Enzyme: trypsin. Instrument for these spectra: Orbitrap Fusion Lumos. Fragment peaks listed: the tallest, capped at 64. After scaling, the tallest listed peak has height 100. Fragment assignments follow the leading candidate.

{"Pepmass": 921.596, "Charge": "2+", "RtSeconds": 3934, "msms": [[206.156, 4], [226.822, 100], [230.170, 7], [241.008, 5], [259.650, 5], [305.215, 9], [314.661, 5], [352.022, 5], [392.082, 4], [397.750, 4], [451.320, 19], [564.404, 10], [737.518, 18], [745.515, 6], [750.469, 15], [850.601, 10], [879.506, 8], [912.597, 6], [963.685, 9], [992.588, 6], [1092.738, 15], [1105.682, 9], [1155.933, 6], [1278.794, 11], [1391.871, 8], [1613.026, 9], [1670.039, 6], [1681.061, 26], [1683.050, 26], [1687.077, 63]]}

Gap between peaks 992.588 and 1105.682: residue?
The difference is 113.094, which corresponds to leucine or isoleucine (L/I), residue mass 113.084.

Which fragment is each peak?
451.320: y1, 564.404: y2, 750.469: y4, 879.506: y5, 992.588: y6, 1105.682: y7, 737.518: b1, 850.601: b2, 963.685: b3, 1092.738: b4, 1278.794: b6, 1391.871: b7, 912.597: p-H2O²⁺, 305.215: tag ion

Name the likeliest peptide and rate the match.
[TMTpro]-K[TMTpro]LLEGELK[TMTpro]
P(correct): 99%

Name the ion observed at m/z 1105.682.
The peak at m/z 1105.682 is the ion y7, which here means the last 7 residues (LLEGELK), charge 1+.

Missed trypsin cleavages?
No cut occurred after K1, so the count is 1.